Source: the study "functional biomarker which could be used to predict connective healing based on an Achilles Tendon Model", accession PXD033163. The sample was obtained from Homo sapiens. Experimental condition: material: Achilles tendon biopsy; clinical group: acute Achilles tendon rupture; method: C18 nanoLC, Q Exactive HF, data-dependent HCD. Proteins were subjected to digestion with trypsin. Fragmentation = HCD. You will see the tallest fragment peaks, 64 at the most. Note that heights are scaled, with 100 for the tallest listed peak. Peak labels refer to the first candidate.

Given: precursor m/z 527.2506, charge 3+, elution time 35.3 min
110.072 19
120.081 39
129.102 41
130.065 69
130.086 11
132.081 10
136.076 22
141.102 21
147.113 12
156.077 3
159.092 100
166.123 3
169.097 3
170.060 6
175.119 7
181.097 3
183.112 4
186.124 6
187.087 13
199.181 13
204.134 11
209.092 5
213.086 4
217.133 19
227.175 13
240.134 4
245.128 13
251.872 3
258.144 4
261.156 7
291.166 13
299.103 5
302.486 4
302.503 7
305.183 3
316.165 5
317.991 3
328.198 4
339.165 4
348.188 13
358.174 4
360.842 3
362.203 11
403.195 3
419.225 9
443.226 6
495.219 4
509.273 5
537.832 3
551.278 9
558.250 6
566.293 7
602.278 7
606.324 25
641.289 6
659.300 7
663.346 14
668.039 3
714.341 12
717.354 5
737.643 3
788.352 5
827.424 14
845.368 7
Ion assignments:
- y1 +K, 147.113
- y2 +G, 204.134
- y3 +S, 291.166
- y4 +A, 362.203
- y5 +F, 509.273
- y6 +P, 606.324
- b1 +[+57.0215]-K, 186.124
- b3 +AA, 328.198
- b4 +D, 443.226
- b5 +D, 558.250
- b6 +T, 659.300
- y1-H2O, 129.102
- y1-NH3, 130.086
- y7-H2O, 717.354
- b2-NH3, 240.134
- b2-H2O²⁺, 120.081
- b6-H2O, 641.289
- int(PFA), 316.165
- int(PFAS), 403.195
- immonium W, 159.092
Assignment: [+57.0215]-KAADDTWEPFASGK (more likely than not, 75%) or K[+57.0215]AADDTWEPFASGK (less likely, 10%)
The fragments leave the site open.
Protein match: Transthyretin (TTR, P02766) | Protein's organism: Homo sapiens | Measured neutral mass: 1578.730 Da